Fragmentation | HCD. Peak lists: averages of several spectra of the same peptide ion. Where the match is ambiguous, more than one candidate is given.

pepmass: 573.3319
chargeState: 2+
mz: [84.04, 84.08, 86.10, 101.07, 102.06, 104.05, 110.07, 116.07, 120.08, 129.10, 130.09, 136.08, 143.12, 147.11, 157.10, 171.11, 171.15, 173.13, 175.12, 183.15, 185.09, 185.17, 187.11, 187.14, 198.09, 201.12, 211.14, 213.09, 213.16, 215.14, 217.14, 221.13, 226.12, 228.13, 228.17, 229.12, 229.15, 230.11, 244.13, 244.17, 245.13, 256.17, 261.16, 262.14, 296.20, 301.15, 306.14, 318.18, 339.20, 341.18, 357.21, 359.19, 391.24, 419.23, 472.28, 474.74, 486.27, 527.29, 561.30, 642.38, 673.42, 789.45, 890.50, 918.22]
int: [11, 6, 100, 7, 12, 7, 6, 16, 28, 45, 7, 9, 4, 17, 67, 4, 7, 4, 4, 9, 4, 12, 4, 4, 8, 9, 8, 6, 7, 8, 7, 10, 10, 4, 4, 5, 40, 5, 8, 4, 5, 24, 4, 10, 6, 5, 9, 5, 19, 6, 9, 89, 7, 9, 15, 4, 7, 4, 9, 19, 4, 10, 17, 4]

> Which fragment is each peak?
84.08,immonium K-NH3
86.10,immonium L/I
120.08,immonium F
129.10,a1
130.09,y1-NH3
143.12,GI-CO internal
147.11,y1
157.10,b1
171.11,GI internal
173.13,VT-CO internal
183.15,IP-CO internal
185.09,PD-CO internal
201.12,VT internal
211.14,IP internal
213.09,PD internal
228.17,a2
244.13,y2-H2O
256.17,b2
262.14,y2
306.14,TFG internal
318.18,FGI internal
339.20,b3-H2O
341.18,y3-H2O
357.21,b3
359.19,y3
419.23,TFGI internal
472.28,y4
486.27,b4-H2O
561.30,b5
642.38,y6
789.45,y7
890.50,y8

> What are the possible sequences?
{"(carb)-LVTFGIIPDK": "very high"}

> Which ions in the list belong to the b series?
b1, b2, b3 and b5.

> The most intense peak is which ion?
Peak m/z 86.10 -> immonium L/I: the immonium ion of leucine or isoleucine.